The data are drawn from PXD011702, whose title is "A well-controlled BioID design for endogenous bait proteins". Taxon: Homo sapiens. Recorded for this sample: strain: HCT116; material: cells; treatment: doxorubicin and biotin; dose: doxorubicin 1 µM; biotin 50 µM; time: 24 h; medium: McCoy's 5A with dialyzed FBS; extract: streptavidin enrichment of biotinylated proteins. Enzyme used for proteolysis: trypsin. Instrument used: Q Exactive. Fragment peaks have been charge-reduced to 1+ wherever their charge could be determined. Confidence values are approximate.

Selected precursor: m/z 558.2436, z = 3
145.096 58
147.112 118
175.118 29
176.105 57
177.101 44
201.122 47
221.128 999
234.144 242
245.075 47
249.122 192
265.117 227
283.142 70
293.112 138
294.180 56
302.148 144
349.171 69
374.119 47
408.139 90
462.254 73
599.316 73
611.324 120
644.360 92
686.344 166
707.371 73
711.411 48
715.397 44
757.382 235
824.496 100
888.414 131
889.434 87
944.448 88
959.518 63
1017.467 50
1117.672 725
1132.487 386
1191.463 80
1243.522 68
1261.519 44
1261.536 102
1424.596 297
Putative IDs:
1. TFYEDEMASHLDSK (99%)
PTMs: none
Calculated mass: 1671.7087 Da
Mass error: +0.2 ppm
Matched intensity: 64%
Protein's organism: Homo sapiens
Measured neutral mass: 1671.709 Da
Residues whose order the peaks leave open: T1-F2
Fragment annotation:
145.096 58 ?
147.112 118 y1
175.118 29 ?
176.105 57 ?
177.101 44 ?
201.122 47 ?
221.128 999 a2
234.144 242 y2
245.075 47 int ED
249.122 192 b2
265.117 227 int YE-28
283.142 70 ?
293.112 138 int YE
294.180 56 ?
302.148 144 ?
349.171 69 y3
374.119 47 int EDE
408.139 90 int YED
462.254 73 y4
599.316 73 y5
611.324 120 ?
644.360 92 ?
686.344 166 y6
707.371 73 ?
711.411 48 ?
715.397 44 ?
757.382 235 y7
824.496 100 ?
888.414 131 y8
889.434 87 ?
944.448 88 ?
959.518 63 ?
1017.467 50 y9
1117.672 725 ?
1132.487 386 y10
1191.463 80 ?
1243.522 68 y11-18
1261.519 44 ?
1261.536 102 y11
1424.596 297 y12